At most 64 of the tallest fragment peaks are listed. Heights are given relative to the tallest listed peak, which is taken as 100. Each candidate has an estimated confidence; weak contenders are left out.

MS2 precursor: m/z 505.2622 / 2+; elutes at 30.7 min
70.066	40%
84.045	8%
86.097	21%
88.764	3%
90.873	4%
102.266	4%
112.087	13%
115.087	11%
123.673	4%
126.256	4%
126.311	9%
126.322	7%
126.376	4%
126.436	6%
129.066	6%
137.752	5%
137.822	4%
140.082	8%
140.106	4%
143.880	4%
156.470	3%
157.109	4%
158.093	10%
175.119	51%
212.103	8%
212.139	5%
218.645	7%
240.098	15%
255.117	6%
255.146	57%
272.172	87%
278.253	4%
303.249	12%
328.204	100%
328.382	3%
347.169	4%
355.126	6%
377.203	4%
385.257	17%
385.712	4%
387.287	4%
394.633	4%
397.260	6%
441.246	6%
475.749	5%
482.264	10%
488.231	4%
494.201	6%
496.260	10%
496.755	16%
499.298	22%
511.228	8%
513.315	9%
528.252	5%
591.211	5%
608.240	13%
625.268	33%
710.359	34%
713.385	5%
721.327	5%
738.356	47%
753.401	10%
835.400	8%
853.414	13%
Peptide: (-17.03)-QQDRNIPR
Match probability: 0.99
PTMs: cyclisation to pyroglutamate on the N-terminus | Elemental formula: C41H68N16O14 | Precursor error: -0.2 ppm | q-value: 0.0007 | Neutral mass: 1008.510 Da
Assigned peaks: y1 175.119; y2 272.172; y3 385.257; y4 499.298; y5^2 328.204; b2 240.098; b3 355.126; b4 511.228; b5 625.268; b6 738.356; b7 835.400; y1-H2O 157.109; y1-NH3 158.093; y2-NH3 255.146; y6-NH3 753.401; y6-NH3^2 377.203; b4-NH3 494.201; b5-NH3 608.240; b6-NH3 721.327; a1 84.045; a2 212.103; a6 710.359; parent-H2O^2 496.260; parent-NH3^2 496.755; P immonium 70.066; L/I immonium 86.097; R-NH3 immonium 112.087

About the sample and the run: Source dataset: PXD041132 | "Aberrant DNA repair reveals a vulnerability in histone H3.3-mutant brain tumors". Organism(s): Homo sapiens. Sample conditions: strain: U2OS; material: cells (histone gel bands from total extract). Proteins were subjected to digestion with trypsin. Instrument = Q Exactive HF; fragmentation = HCD.